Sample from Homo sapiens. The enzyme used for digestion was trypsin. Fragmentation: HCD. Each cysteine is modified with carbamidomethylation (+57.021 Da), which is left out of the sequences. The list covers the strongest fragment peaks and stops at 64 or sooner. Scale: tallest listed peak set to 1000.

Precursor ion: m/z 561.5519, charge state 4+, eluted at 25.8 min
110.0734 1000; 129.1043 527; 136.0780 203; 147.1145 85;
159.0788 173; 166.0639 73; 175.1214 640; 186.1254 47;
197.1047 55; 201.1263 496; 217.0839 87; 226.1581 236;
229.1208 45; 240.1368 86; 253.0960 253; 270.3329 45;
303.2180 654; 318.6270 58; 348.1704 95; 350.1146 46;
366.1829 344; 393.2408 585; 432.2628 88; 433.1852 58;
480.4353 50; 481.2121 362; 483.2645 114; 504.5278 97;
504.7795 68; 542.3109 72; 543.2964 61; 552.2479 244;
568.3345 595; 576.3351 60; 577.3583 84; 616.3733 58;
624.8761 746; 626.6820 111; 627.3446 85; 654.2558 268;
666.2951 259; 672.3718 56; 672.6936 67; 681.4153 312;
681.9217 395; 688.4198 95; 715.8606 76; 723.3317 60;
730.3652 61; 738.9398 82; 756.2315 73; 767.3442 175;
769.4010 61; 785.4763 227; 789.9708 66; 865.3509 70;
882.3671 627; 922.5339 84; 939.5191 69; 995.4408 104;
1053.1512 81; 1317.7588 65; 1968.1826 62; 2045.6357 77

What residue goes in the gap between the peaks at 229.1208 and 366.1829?
The two peaks differ by 137.0621; this matches histidine (H), residue mass 137.0589.

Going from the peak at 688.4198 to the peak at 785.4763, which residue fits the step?
A gap of 97.0565 fits proline (P), residue mass 97.0528.

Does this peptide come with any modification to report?
No, none.

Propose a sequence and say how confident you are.
1. DLHDANTDLIGRHPKQEKR (very high, 99%)

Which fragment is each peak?
m/z 110.0734: Imm-H
m/z 175.1214: y1
m/z 201.1263: a2
m/z 217.0839: internal TD
m/z 226.1581: internal PK
m/z 229.1208: b2
m/z 253.0960: internal HD
m/z 303.2180: y2
m/z 348.1704: b3-H2O
m/z 366.1829: b3
m/z 393.2408: y6^2
m/z 432.2628: y3
m/z 481.2121: b4
m/z 483.2645: internal PKQE
m/z 504.5278: y17^4
m/z 504.7795: y17^4 iso1
m/z 542.3109: y4-H2O
m/z 543.2964: y4-NH3
m/z 552.2479: b5
m/z 568.3345: y9^2
m/z 624.8761: y10^2
m/z 626.6820: y16^3
m/z 666.2951: b6
m/z 672.3718: y17^3
m/z 681.4153: y11^2
m/z 681.9217: y11^2 iso1
m/z 688.4198: y5
m/z 738.9398: y12^2
m/z 767.3442: b7
m/z 785.4763: y6
m/z 865.3509: b8-NH3
m/z 882.3671: b8
m/z 922.5339: y7
m/z 939.5191: y16^2